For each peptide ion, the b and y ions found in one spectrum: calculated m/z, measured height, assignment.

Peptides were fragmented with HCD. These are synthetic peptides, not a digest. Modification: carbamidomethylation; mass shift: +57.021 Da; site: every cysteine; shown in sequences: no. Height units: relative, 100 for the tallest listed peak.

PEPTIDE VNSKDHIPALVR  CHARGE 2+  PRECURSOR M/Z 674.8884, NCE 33
1) 175.119	22 [y1]
2) 214.119	12 [b2]
3) 274.187	3 [y2]
4) 301.151	4 [b3]
5) 387.271	2 [y3]
6) 403.256	4 [y7++]
7) 429.246	2 [b4]
8) 458.309	3 [y4]
9) 460.769	3 [y8++]
10) 524.817	10 [y9++]
11) 544.273	13 [b5]
12) 555.361	100 [y5]
13) 568.333	24 [y10++]
14) 625.354	18 [y11++]
15) 668.445	26 [y6]
16) 681.331	10 [b6]
17) 794.416	21 [b7]
18) 805.504	44 [y7]
19) 920.531	37 [y8]
20) 1048.626	5 [y9]
21) 1075.589	2 [b10]
22) 1135.658	8 [y10]

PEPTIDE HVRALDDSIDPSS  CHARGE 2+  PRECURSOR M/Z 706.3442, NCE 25
1) 193.082	4 [y2]
2) 237.135	3 [b2]
3) 290.135	100 [y3]
4) 393.236	3 [b3]
5) 405.162	24 [y4]
6) 447.725	4 [b8++]
7) 561.781	44 [b10++]
8) 577.357	3 [b5]
9) 605.278	3 [y6]
10) 610.307	12 [b11++]
11) 653.823	19 [b12++]
12) 692.384	4 [b6]
13) 807.411	7 [b7]
14) 894.443	3 [b8]
15) 1007.527	20 [b9]
16) 1122.554	73 [b10]
17) 1175.554	1 [y11]

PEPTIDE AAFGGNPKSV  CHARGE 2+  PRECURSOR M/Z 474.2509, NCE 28
1) 118.086	5 [y1]
2) 143.081	30 [b2]
3) 205.118	15 [y2]
4) 290.150	5 [b3]
5) 333.213	3 [y3]
6) 347.171	3 [b4]
7) 403.214	48 [y8++]
8) 430.266	39 [y4]
9) 438.732	3 [y9++]
10) 518.236	2 [b6]
11) 544.309	6 [y5]
12) 601.330	29 [y6]
13) 658.352	100 [y7]
14) 743.383	1 [b8]
15) 805.420	65 [y8]
16) 830.416	3 [b9]
17) 876.457	7 [y9]

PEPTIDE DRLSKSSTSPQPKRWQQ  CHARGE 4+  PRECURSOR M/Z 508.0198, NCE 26
1) 472.251	33 [b4]
2) 600.346	67 [b5]
3) 628.331	100 [y10++]
4) 671.847	67 [y11++]
5) 715.363	67 [y12++]

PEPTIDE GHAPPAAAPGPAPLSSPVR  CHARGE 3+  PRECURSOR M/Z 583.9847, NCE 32
1) 175.119	3 [y1]
2) 195.088	5 [b2]
3) 266.125	6 [b3]
4) 301.656	5 [b7++]
5) 363.178	2 [b4]
6) 371.240	2 [y3]
7) 378.224	36 [y7++]
8) 385.701	2 [b9++]
9) 413.743	2 [y8++]
10) 414.212	3 [b10++]
11) 458.272	5 [y4]
12) 462.269	14 [y9++]
13) 490.780	3 [y10++]
14) 531.267	6 [b6]
15) 539.306	51 [y11++]
16) 545.304	18 [y5]
17) 574.825	3 [y12++]
18) 602.305	31 [b7]
19) 658.388	7 [y6]
20) 673.342	63 [b8]
21) 742.915	4 [y16++]
22) 755.441	100 [y7]
23) 826.478	8 [y8]
24) 827.416	11 [b10]
25) 923.531	25 [y9]
26) 980.552	25 [y10]
27) 995.506	5 [b12]
28) 1077.605	19 [y11]

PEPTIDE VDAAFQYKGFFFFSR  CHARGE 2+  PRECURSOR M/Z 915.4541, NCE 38
1) 175.119	22 [y1]
2) 215.103	66 [b2]
3) 262.151	11 [y2]
4) 286.140	99 [b3]
5) 357.177	27 [b4]
6) 409.219	13 [y3]
7) 504.245	5 [b5]
8) 518.274	5 [y8++]
9) 556.288	17 [y4]
10) 599.806	2 [y9++]
11) 632.304	3 [b6]
12) 703.356	19 [y5]
13) 737.369	3 [y11++]
14) 772.888	1 [y12++]
15) 808.406	1 [y13++]
16) 850.425	16 [y6]
17) 907.446	100 [y7]
18) 1035.541	69 [y8]
19) 1127.552	1 [b10]
20) 1198.604	73 [y9]
21) 1326.663	40 [y10]
22) 1473.731	24 [y11]
23) 1544.769	5 [y12]
24) 1615.806	4 [y13]

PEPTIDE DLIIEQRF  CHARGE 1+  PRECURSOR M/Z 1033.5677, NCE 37
1) 166.086	6 [y1]
2) 229.118	100 [b2]
3) 322.187	12 [y2]
4) 342.202	86 [b3]
5) 450.246	55 [y3]
6) 455.286	16 [b4]
7) 579.289	5 [y4]
8) 584.329	4 [b5]
9) 692.373	6 [y5]
10) 805.457	4 [y6]
11) 868.489	8 [b7]
12) 918.541	43 [y7]

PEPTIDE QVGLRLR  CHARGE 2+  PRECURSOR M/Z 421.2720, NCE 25
1) 175.119	71 [y1]
2) 228.134	27 [b2]
3) 285.156	7 [b3]
4) 288.203	33 [y2]
5) 307.708	9 [y5++]
6) 357.243	35 [y6++]
7) 554.341	26 [b5]
8) 614.410	100 [y5]
9) 667.425	51 [b6]
10) 713.478	11 [y6]

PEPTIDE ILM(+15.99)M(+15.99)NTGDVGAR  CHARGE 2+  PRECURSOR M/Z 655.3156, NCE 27
1) 175.119	4 [y1]
2) 227.175	14 [b2]
3) 246.156	3 [y2]
4) 303.178	18 [y3]
5) 374.211	14 [b3]
6) 402.246	20 [y4]
7) 468.714	2 [y9++]
8) 517.273	4 [y5]
9) 521.246	4 [b4]
10) 542.232	100 [y10++]
11) 574.294	22 [y6]
12) 598.774	41 [y11++]
13) 635.289	3 [b5]
14) 675.342	17 [y7]
15) 736.337	2 [b6]
16) 789.385	23 [y8]
17) 908.385	3 [b8]
18) 936.420	28 [y9]
19) 1007.454	1 [b9]
20) 1083.456	16 [y10]
21) 1196.540	2 [y11]

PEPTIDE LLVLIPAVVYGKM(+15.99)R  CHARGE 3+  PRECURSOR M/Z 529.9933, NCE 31
1) 227.175	36 [b2]
2) 326.244	16 [b3]
3) 434.739	3 [y7++]
4) 439.328	3 [b4]
5) 470.258	2 [y8++]
6) 507.271	4 [y4]
7) 518.784	100 [y9++]
8) 575.326	20 [y10++]
9) 631.868	9 [y11++]
10) 670.334	6 [y5]
11) 681.402	12 [y12++]
12) 737.944	1 [y13++]
13) 769.403	5 [y6]
14) 868.471	2 [y7]
15) 939.508	2 [y8]
16) 1036.561	18 [y9]

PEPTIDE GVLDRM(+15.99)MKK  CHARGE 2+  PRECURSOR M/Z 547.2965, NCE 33
1) 147.113	100 [y1]
2) 157.097	33 [b2]
3) 270.181	9 [b3]
4) 275.208	23 [y2]
5) 469.252	18 [y7++]
6) 541.309	13 [b5]
7) 688.345	15 [b6]
8) 709.385	11 [y5]
9) 819.385	31 [b7]
10) 937.496	19 [y7]
11) 947.480	34 [b8]

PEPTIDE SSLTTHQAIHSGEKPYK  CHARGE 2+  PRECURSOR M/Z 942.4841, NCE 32
1) 407.229	100 [y3]
2) 535.324	16 [y4]
3) 627.310	13 [b6]
4) 697.862	23 [y12++]
5) 721.388	12 [y6]
6) 739.373	26 [b14++]
7) 755.368	20 [b7]
8) 798.910	18 [y14++]
9) 808.420	32 [y7]
10) 826.405	21 [b8]
11) 869.431	33 [b16++]
12) 939.489	29 [b9]
13) 945.479	36 [y8]
14) 1058.563	14 [y9]
15) 1129.600	30 [y10]
16) 1257.659	25 [y11]
17) 1349.644	19 [b13]
18) 1394.718	23 [y12]
19) 1477.739	35 [b14]